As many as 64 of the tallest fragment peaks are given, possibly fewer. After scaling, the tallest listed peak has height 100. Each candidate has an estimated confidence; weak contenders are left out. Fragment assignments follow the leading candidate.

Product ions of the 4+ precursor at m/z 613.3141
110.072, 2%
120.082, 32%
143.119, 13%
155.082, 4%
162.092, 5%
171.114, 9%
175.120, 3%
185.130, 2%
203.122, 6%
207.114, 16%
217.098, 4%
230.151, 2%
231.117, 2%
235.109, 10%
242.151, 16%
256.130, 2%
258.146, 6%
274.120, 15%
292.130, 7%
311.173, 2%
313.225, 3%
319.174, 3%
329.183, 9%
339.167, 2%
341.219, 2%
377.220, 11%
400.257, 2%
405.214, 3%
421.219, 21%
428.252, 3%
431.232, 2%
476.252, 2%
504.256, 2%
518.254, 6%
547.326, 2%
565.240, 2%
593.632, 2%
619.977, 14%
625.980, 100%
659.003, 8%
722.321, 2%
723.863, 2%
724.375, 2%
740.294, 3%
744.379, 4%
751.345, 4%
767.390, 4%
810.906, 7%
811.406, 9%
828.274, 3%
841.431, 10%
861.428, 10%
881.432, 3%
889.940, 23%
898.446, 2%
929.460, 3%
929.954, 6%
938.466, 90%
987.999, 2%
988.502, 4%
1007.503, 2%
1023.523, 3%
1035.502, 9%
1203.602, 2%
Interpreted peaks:
Imm-H	110.072
Imm-F	120.082
internal-GI-CO	143.119
internal-PG	155.082
internal-GI	171.114
y1	175.120
internal-IA	185.130
a2	207.114
b2-H2O	217.098
b2	235.109
internal-GIA	242.151
internal-PGT	256.130
internal-SGI	258.146
b3-H2O	274.120
b3	292.130
internal-SGIA	329.183
internal-GIAV	341.219
a4	377.220
b4	405.214
y7 2+	421.219
b5	476.252
y16 3+	593.632
y17 3+	625.980
y18 3+	659.003
y6	744.379
y13 2+	767.390
y14 2+	810.906
y14 2+ isotope	811.406
y7	841.431
y15 2+	861.428
y16-NH3 2+	881.432
y16 2+	889.940
y17-H2O 2+	929.460
y17-NH3 2+	929.954
y17 2+	938.466
y18 2+	987.999
y18 2+ isotope	988.502
y19 2+	1023.523
y10	1203.602
Sequences that fit:
  FSGIAVPGTSSSRPQHPGQQQQR, 99%
Mods: none
Calculated mass: 2449.2211 Da
Error: +2.5 ppm
Cleavages seen: 13 of 22
Neutral mass: 2449.227 Da
Residues whose order the peaks leave open: F1-S2, S11-R13, P14-H16, G18-Q22

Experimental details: The specimen is from Homo sapiens. For these spectra the fragmentation method was HCD.